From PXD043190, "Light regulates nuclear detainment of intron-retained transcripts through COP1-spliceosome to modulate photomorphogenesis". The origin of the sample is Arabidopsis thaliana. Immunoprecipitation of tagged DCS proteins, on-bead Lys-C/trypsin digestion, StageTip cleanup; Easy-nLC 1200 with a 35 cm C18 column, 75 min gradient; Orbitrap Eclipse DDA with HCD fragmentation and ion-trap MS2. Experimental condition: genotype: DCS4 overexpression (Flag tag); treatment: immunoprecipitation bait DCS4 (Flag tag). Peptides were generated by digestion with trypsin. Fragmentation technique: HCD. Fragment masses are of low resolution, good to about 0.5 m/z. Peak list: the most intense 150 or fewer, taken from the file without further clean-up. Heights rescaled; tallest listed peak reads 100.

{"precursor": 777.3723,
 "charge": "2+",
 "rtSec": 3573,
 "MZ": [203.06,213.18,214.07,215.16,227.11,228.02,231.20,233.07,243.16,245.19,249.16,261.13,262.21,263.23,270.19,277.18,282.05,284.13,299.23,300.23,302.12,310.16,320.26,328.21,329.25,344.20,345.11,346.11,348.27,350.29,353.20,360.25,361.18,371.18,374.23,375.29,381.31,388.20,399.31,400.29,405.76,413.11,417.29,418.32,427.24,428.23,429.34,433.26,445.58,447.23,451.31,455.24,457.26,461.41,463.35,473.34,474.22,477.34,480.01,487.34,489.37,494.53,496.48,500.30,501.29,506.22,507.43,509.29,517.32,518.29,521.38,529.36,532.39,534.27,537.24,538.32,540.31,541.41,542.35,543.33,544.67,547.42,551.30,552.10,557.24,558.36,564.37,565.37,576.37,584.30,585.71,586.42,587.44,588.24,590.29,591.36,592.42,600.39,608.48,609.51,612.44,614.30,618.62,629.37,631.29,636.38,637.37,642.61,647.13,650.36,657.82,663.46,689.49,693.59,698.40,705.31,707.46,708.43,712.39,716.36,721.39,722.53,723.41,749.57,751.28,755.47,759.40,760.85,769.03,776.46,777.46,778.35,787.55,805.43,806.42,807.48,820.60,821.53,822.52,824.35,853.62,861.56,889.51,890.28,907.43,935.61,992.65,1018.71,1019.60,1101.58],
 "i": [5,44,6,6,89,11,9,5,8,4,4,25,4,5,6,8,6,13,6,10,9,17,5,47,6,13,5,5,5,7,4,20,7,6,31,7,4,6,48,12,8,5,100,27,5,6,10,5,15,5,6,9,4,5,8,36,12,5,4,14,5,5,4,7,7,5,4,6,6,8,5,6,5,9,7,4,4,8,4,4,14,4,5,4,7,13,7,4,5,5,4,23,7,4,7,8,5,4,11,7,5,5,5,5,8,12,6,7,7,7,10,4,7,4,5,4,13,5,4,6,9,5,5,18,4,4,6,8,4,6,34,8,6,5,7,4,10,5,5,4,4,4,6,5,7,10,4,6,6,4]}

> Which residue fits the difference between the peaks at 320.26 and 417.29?
Subtraction gives 97.03, which matches the residue mass of proline (P) (97.05).

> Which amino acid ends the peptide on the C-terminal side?
A, alanine.

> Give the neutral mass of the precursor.
In daltons, 1552.730, from (m/z − 1.00728) × 2.

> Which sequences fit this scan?
IVMELYADTTPETA
Confidence in the match: confident
Alternatives: none close

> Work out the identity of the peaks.
mz,ion
417.29,y4
399.31,y4-H2O
213.18,b2
473.34,b4
418.32,y4 iso1
586.42,b5
749.57,b6
344.20,b3
558.36,a5
474.22,b4 iso1
400.29,y4-H2O iso1
935.61,b8
820.60,b7
721.39,a6
455.24,b4-H2O
302.12,y3-H2O
518.29,y5
587.44,b5 iso1
500.30,y5-H2O
716.36,y7-H2O
320.26,y3
805.43,y8
821.53,b7 iso1

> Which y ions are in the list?
y3, y4, y5 and y8.

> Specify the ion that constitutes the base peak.
What appears at m/z 417.29 is y4, namely the last 4 residues (PETA), charge 1+.